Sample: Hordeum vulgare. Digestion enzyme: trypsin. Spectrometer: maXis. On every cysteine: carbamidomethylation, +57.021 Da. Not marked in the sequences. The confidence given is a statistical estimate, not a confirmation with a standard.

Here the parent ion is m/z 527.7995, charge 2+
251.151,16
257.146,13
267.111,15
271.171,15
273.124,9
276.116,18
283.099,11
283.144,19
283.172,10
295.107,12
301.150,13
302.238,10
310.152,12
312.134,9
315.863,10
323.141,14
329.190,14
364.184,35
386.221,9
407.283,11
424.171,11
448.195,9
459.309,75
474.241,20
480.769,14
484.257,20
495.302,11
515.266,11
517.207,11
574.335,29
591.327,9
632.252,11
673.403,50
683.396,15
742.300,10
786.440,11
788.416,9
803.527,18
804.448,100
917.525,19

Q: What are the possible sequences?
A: HIMVDGKVR (0.99)

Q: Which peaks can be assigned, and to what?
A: y7 (804.45), y4 (459.31), y6 (673.40), b3-H2O (364.18), y5 (574.34), y8 (917.53), b2 (251.15), int DGK (301.15), y7-H2O (786.44)